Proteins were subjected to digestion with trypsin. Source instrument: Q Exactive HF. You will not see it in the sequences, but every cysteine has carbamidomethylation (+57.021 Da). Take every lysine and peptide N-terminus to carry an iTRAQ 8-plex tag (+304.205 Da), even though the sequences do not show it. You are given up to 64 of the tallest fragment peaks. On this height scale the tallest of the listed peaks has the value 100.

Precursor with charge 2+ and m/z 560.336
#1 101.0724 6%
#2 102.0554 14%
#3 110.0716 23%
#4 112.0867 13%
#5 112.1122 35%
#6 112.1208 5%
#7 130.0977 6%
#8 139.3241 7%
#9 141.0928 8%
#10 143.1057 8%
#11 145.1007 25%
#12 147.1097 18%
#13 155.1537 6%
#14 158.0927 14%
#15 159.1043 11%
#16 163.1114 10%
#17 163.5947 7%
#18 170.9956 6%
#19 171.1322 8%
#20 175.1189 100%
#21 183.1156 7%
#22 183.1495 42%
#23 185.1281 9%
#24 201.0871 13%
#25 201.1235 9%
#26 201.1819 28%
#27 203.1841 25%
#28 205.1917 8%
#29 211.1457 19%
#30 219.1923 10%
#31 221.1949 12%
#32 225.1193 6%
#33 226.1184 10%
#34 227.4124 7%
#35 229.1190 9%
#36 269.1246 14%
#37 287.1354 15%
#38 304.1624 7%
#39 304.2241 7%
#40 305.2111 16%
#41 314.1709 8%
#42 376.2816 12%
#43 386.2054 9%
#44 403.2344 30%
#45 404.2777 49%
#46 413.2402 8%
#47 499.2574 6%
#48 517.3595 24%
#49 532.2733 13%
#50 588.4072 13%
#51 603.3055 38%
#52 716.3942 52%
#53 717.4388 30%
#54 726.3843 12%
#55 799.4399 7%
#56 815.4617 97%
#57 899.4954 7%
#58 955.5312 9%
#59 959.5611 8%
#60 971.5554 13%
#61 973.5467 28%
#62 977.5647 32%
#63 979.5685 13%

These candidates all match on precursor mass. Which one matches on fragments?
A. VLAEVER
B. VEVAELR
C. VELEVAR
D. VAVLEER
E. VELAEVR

Candidate A: VLAEVER. The matched b and y ions number 10 for A, 3 for B, 3 for C, 4 for D and 5 for E.

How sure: very high
Peak annotations: 102.0554 E immonium, 112.0867 R-NH3 immonium, 158.0927 y1-NH3+, 175.1189 y1+, 287.1354 y2-NH3+, 304.1624 y2+, 305.2111 cleaved tag, 314.1709 internal LAE, 376.2816 a1+, 386.2054 y3-NH3+, 403.2344 y3+, 404.2777 b1+, 413.2402 internal LAEV, 517.3595 b2+, 532.2733 y4+, 588.4072 b3+, 603.3055 y5+, 716.3942 y6+, 717.4388 b4+